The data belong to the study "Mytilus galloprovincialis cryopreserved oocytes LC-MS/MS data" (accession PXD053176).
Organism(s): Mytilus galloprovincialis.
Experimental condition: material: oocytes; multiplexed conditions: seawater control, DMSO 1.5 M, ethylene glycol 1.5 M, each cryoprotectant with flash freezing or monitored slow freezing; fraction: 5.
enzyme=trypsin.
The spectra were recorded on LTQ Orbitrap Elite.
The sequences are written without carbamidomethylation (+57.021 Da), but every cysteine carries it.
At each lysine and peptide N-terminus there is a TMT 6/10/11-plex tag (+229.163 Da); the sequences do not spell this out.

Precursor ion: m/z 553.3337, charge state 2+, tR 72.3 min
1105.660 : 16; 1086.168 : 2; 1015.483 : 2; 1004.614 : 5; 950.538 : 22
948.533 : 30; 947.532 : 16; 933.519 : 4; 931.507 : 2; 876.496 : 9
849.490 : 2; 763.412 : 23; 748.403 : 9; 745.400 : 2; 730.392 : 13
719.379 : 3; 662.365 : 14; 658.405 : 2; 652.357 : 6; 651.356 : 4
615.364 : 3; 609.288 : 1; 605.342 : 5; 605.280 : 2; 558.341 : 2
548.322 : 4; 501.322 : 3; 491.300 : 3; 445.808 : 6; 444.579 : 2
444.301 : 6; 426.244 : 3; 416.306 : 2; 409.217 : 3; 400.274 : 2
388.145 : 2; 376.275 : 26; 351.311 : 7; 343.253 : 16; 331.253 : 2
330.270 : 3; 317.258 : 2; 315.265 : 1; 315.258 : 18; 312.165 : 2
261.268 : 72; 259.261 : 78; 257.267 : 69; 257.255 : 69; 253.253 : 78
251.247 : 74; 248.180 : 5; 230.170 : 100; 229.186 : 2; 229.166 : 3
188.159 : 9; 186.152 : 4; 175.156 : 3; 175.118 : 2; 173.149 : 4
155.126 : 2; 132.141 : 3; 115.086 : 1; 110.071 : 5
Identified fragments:
230.170 cleaved tag
315.258 a(1)
343.253 b(1)
376.275 y(1)
416.306 a(2)
444.301 b(2)
491.300 y(2)
501.322 b(3)
548.322 y(3)
558.341 b(4)
605.342 y(4)
615.364 b(5)
662.365 y(5)
730.392 b(6)
745.400 y(6)-H2O
763.412 y(6)
1105.660 parent
Sequence: LTGGGDK
Confidence: firm, 99%
Formula: C42[13C]8H86N10[15N]2O15
Monoisotopic mass: 1104.6545 Da
Mass error: -1.5 ppm
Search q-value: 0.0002
Protein match: Uncharacterized protein (MGAL_10B086024, A0A8B6DCX7)
Residues: 167-173
Order not shown by the fragments: none